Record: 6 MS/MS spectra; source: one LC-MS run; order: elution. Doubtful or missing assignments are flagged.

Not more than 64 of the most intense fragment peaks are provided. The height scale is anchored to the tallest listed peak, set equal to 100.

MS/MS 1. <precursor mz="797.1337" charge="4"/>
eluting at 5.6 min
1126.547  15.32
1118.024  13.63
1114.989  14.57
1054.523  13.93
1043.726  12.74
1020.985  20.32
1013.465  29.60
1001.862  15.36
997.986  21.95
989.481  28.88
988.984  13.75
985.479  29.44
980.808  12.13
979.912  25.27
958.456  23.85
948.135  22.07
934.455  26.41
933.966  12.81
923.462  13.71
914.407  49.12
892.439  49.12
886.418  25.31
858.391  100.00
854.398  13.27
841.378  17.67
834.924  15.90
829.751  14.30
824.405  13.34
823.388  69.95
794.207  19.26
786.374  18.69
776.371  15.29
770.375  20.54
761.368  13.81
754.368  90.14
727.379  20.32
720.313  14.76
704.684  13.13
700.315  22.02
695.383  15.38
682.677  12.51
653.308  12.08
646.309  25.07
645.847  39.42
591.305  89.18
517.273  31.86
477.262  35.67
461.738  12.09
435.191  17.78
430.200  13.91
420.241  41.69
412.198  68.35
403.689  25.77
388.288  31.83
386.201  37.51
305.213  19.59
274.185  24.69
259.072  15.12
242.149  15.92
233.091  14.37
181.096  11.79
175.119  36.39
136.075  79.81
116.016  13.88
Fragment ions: 858.39 (y7), 754.37 (b4), 591.31 (b3), 136.08 (Y immonium), 892.44 (y12++), 914.41 (b5), 420.24 (b1), 645.85 (y8++), 386.20 (y3-NH3), 175.12 (y1), 477.26 (b2), 517.27 (y4), 1013.47 (b6), 646.31 (y5), 274.19 (y2), 727.38 (y9++), 1020.99 (y14-H2O++), 305.21 (tag ion), 841.38 (y7-NH3), 242.15 (LQ internal), 834.92 (y11++), 1126.55 (b7)
Interpretation: (+304.21)-N(+0.98)GNYC(+57.02)VLQM(+15.99)DQSYK(+304.21)PDENEVR at M+1
How sure: leaning, 75%
Close rivals: another sequence or form - doubtful, 25%

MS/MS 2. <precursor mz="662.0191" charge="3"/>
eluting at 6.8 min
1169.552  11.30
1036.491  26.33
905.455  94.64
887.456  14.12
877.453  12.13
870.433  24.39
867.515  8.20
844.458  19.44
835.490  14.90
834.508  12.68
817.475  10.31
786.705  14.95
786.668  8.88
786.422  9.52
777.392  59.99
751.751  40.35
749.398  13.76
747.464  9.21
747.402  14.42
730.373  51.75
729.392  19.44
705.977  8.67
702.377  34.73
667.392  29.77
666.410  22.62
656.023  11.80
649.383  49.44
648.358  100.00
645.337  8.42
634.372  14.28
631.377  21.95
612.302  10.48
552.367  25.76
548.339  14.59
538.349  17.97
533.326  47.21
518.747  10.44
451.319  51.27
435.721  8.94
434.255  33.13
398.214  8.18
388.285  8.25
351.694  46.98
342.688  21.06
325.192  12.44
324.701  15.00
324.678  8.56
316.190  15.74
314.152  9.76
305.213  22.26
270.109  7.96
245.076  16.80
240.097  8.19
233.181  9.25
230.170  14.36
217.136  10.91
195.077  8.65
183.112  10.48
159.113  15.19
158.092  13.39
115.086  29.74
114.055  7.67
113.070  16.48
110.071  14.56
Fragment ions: 648.36 (b3), 905.46 (b5), 777.39 (b4), 451.32 (y1), 649.38 (y3), 533.33 (b2), 434.26 (b1), 1036.49 (b6), 305.21 (tag ion), 631.38 (y3-H2O), 538.35 (y2), 245.08 (DE internal), 316.19 (y3-H2O++), 835.49 (y5), 887.46 (b5-H2O), 749.40 (a4), 325.19 (y3++), 877.45 (a5), 656.02 (precursor-H2O+++), 817.48 (y5-H2O)
Interpretation: (+304.21)-EVDEQMLSVQ(-17.03)SK(+304.21)
How sure: leaning, 65%
Close rivals: another sequence or form - doubtful, 35%

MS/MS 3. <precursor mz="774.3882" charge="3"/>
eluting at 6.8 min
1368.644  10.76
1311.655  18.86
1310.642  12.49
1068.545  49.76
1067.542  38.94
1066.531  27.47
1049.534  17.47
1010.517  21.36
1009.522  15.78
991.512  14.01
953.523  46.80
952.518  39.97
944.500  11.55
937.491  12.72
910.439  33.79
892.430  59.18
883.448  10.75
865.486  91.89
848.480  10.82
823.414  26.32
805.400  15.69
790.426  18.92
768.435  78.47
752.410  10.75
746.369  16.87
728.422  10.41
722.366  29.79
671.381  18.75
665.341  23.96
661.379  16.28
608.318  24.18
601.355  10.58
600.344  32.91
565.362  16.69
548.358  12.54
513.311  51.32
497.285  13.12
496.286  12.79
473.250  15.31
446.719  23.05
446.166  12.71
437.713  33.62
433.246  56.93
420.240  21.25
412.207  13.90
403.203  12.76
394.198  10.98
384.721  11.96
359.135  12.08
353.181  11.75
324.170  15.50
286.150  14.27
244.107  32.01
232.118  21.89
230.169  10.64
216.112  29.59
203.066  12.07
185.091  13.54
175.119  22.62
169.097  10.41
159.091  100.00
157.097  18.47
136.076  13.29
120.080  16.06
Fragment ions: 159.09 (W immonium), 865.49 (y8), 768.44 (y7), 892.43 (b7-H2O), 433.25 (y8++), 513.31 (y4), 1068.55 (y10 13C), 953.52 (y9 13C), 952.52 (y9), 1067.54 (y10), 910.44 (b7), 600.34 (y5), 244.11 (GW internal), 722.37 (b5), 216.11 (GW-CO internal), 1066.53 (b9), 823.41 (b6), 608.32 (b3), 665.34 (b4), 175.12 (y1), 420.24 (b1), 1311.66 (y12 13C), 671.38 (y6), 157.10 (VG internal), 1049.53 (y10-H2O), 805.40 (b6-H2O), 286.15 (y2-NH3), 185.09 (SP internal), 496.29 (y4-NH3), 446.17 (GWDS internal), 1310.64 (y12), 359.14 (GWD internal), 203.07 (DS internal), 384.72 (y7++), 353.18 (SPPA internal), 169.10 (PA internal)
Interpretation: (+304.21)-N(+0.98)STGGTSVGWDSPPASPLQR at M+2
How sure: fairly confident, 90%
Close rivals: none in contention

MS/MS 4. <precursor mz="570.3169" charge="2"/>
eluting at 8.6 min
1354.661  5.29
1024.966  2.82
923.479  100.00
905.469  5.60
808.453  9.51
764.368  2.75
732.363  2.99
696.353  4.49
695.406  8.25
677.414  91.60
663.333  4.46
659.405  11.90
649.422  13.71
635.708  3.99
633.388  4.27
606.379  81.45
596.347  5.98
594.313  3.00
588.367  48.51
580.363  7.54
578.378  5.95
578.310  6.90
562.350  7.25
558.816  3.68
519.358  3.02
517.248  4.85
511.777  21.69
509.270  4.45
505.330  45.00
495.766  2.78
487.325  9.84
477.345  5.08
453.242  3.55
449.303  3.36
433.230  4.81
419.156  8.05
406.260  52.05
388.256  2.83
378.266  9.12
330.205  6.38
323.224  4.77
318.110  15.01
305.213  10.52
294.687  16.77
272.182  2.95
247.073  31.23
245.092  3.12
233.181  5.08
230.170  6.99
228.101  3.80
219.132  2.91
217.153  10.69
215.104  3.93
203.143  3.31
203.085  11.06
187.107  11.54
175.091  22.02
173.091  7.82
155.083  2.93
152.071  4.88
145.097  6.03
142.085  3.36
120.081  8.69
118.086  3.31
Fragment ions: 923.48 (b6), 677.41 (b4), 606.38 (b3), 406.26 (b1), 588.37 (b3-H2O), 505.33 (b2), 247.07 (MD internal), 175.09 (AM-CO internal), 318.11 (AMD internal), 649.42 (a4), 659.41 (b4-H2O), 187.11 (DV-CO internal), 203.09 (AM internal), 217.15 (y2), 305.21 (tag ion), 808.45 (b5), 378.27 (a1), 419.16 (TAMD internal), 173.09 (TA internal), 145.10 (TA-CO internal), 578.38 (a3), 905.47 (b6-H2O), 215.10 (DV internal), 118.09 (y1), 155.08 (TA-H2O internal)
Interpretation: (+304.21)-TVTAMDVV
How sure: confident, 99%
Close rivals: none in contention

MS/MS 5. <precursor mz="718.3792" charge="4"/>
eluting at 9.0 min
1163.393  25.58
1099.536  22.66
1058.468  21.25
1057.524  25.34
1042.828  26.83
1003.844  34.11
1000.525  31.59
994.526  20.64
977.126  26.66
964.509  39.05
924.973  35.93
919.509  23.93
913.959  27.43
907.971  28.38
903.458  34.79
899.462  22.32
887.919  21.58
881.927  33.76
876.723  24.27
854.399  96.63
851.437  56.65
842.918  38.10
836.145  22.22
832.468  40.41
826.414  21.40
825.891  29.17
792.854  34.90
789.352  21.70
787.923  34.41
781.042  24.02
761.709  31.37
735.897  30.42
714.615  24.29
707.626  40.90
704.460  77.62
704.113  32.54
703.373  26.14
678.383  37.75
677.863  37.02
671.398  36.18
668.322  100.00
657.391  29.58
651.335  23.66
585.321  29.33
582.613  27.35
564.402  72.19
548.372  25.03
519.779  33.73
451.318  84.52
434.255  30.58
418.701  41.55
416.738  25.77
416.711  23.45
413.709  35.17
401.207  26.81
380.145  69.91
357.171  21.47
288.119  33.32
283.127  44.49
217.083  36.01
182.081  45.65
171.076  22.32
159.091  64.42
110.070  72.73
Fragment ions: 451.32 (y1), 110.07 (H immonium), 851.44 (y12++), 832.47 (b5), 842.92 (y12-NH3++), 677.86 (b10++), 881.93 (b13++), 519.78 (b7-H2O++), 434.26 (b1), 585.32 (b8++), 907.97 (y13++), 919.51 (b6), 651.34 (y14+++), 899.46 (y13-NH3++)
Interpretation: (+304.21)-EGLDISHLQGQEELLSSQEK(+304.21), carrying a sodium ion in place of a proton (+21.982 Da) at an undetermined site
How sure: tentative, 40%
Close rivals: another sequence or form - tentative, 60%

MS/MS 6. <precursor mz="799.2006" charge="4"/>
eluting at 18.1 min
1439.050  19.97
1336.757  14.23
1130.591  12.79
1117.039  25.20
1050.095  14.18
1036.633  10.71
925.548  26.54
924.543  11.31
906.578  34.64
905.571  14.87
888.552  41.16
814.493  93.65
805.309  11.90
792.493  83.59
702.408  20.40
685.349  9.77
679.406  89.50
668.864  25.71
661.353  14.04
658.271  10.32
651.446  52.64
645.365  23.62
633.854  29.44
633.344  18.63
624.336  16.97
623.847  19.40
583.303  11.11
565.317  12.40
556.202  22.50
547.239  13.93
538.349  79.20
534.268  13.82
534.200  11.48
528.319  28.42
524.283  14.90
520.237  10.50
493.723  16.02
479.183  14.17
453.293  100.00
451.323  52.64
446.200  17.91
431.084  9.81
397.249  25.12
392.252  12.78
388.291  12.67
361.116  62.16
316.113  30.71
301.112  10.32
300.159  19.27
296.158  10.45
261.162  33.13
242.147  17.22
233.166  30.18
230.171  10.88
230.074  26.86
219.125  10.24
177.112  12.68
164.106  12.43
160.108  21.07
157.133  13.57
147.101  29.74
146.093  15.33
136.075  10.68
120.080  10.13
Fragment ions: 814.49 (y4), 679.41 (b3), 792.49 (b4), 538.35 (y2), 361.12 (MND internal), 451.32 (y1), 651.45 (y3), 888.55 (b5-NH3), 906.58 (b5 13C), 261.16 (y2-NH3++), 316.11 (DEA internal), 528.32 (y6++), 925.55 (y5-NH3), 905.57 (b5), 924.54 (y5-H2O), 1036.63 (b6), 136.08 (Y immonium), 301.11 (NDA internal), 120.08 (F immonium)
Interpretation: (+304.21)-FLNLLMNDAIFLLDEAIQYLSK(+304.21) at M+1
How sure: fairly confident, 90%
Close rivals: none in contention

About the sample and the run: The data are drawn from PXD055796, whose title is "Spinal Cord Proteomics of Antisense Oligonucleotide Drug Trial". Material from Homo sapiens was analysed. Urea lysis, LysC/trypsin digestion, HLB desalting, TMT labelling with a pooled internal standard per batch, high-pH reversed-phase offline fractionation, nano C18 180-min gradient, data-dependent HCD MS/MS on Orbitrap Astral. Conditions of this sample: run type: fraction series; material: spinal cord tissue; extract: high-pH reversed-phase peptide fraction; fraction: 62. The enzyme used for digestion was trypsin. MS/MS on Orbitrap Astral, fragmentation by HCD.